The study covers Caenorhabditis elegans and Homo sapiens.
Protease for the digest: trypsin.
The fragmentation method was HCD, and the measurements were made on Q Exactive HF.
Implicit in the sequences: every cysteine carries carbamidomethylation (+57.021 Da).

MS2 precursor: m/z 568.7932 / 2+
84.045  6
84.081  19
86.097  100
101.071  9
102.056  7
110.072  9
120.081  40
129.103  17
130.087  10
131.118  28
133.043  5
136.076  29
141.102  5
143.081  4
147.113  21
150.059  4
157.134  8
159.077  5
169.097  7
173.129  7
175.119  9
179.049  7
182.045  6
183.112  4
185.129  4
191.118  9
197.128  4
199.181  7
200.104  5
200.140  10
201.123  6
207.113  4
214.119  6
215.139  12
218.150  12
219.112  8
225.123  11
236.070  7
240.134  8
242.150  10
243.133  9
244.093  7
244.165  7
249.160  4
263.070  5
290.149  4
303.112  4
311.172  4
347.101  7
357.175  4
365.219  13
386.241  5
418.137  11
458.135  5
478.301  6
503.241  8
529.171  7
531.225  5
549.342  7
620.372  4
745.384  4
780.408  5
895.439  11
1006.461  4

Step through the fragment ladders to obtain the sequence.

Since the precursor at m/z 568.7932 has charge 2+, its neutral mass is 1135.572 Da.

y series, C-terminal end first, starting from the mass of water plus a proton (19.018):
y1 147.113: +128.095 = K
y2 218.150: +71.037 = A
y3 365.219: +147.069 = F
y4 478.301: +113.082 = L/I
y5 549.342: +71.041 = A
y6 620.372: +71.030 = A
y7 780.408: +160.036 = C(+57.02)
y8 895.439: +115.031 = D
Delta (MH+ - last y): 241.14 = a gap that may be L/I + Q (this step gives no order)

With a proton (1.007) as the starting point, the b ladder from the N-terminus reads:
b2 242.150: +241.143 = a gap that may be L/I + Q (this step gives no order)
b3 357.175: +115.025 = D

Combined: {241.143}DCAALFAK. These steps give only the mass of each gap. L = Leu or Ile.

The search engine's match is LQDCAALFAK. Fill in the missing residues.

Gap 241.143 -> LQ (241.143)
Total: 1135.570 Da calculated, 1135.572 Da from the precursor.

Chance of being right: 99%
Peak identities: 147.113 [y1], 218.150 [y2], 365.219 [y3], 478.301 [y4], 549.342 [y5], 620.372 [y6], 780.408 [y7], 895.439 [y8], 242.150 [b2], 357.175 [b3], 129.103 [y1-H2O], 130.087 [y1-NH3], 200.140 [y2-H2O], 201.123 [y2-NH3], 1006.461 [y9-NH3], 503.241 [y9-H2O(2+)], 225.123 [b2-NH3], 143.081 [internal AA], 157.134 [internal AL-CO], 185.129 [internal AL], 191.118 [internal FA-CO], 219.112 [internal FA], 244.093 [internal QD], 303.112 [internal CAA], 347.101 [internal DCA], 418.137 [internal DCAA], 84.045 [Q-NH3 immonium], 84.081 [K-NH3 immonium], 86.097 [L/I immonium], 101.071 [Q immonium], 120.081 [F immonium], 133.043 [C(cam) immonium]